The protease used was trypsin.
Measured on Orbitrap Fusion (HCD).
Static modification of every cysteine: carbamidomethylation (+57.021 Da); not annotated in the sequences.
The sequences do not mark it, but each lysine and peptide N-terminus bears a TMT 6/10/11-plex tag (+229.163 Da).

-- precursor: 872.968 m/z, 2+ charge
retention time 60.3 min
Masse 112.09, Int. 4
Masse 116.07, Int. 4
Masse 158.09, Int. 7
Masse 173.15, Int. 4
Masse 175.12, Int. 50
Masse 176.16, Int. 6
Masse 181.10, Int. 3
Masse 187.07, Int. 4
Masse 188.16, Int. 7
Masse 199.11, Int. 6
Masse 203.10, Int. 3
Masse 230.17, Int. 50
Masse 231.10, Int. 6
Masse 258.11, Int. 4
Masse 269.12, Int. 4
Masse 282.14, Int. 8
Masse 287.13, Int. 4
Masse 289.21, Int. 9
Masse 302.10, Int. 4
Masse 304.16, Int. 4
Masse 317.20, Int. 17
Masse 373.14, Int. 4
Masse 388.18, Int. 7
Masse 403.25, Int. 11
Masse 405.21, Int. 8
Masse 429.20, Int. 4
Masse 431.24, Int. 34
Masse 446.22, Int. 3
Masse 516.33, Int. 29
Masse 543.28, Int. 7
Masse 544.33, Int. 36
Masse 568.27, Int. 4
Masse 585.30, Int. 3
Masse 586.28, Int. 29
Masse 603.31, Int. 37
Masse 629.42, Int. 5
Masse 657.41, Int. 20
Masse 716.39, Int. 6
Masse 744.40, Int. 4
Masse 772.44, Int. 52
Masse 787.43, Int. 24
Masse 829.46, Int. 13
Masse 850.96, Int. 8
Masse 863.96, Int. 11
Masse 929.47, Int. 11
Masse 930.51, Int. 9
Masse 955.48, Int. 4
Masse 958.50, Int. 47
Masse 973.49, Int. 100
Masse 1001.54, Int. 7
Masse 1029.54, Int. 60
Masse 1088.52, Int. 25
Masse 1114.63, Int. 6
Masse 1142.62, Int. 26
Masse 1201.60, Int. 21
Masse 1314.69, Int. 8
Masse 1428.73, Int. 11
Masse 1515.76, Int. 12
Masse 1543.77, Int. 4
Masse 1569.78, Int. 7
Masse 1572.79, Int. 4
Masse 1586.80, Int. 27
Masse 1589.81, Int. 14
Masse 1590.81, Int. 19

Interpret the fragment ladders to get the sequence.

The 2+ precursor ion, m/z 872.968, has neutral mass 1743.921 Da.

The y ions, taken from the C-terminus, build up from water plus a proton (19.018):
y1 175.12: +156.10 = R
y2 304.16: +129.04 = E
y3 405.21: +101.05 = T
y5 603.31: +198.10 = a gap (could be P + T, in either order)
y6 716.39: +113.08 = L/I
y7 787.43: +71.04 = A
y(n) 973.49: +186.06 = a gap (could be W, or A + D, or E + G, in either order)
y(n) 1088.52: +115.03 = D
y(n) 1201.60: +113.08 = L/I
y(n) 1314.69: +113.09 = L/I
y(n) 1428.73: +114.04 = N
Whole peptide (MH+) minus the last y ion: 316.20 = S with the terminal +229.16

The b ions, taken from the N-terminus, build up from a proton (1.007):
b1 317.20: +316.19 = S with the terminal +229.16
b2 431.24: +114.04 = N
b3 544.33: +113.09 = L/I
b4 657.41: +113.08 = L/I
b5 772.44: +115.03 = D
b6 829.46: +57.02 = G
b7 958.50: +129.04 = E
b8 1029.54: +71.04 = A
b9 1142.62: +113.08 = L/I

What the steps support is SNLLDGEAL[gap 198.10]TER; they leave the rest open. L stands for leucine or isoleucine, which have the same mass.

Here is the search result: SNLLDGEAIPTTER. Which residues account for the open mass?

Gap 198.10 -> PT (198.100)
Peptide mass: 1743.921 Da (calculated).

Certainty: 99%
Assignments: 175.12 [y1], 304.16 [y2], 405.21 [y3], 603.31 [y5], 716.39 [y6], 787.43 [y7], 973.49 [y9], 1088.52 [y10], 1201.60 [y11], 1314.69 [y12], 1428.73 [y13], 317.20 [b1], 431.24 [b2], 544.33 [b3], 657.41 [b4], 772.44 [b5], 829.46 [b6], 958.50 [b7], 1029.54 [b8], 1142.62 [b9], 158.09 [y1-NH3], 287.13 [y2-NH3], 388.18 [y3-NH3], 585.30 [y5-H2O], 586.28 [y5-NH3], 955.48 [y9-H2O], 289.21 [a1], 403.25 [a2], 516.33 [a3], 629.42 [a4], 930.51 [a7], 1114.63 [a9], 863.96 [prec-H2O 2+], 181.10 [PT-H2O internal], 187.07 [GE internal], 199.11 [PT internal], 203.10 [TT internal], 231.10 [TE internal], 258.11 [GEA internal], 302.10 [DGE internal], 373.14 [DGEA internal], 429.20 [PTTE internal], 112.09 [imm R-NH3], 230.17 [cleaved tag]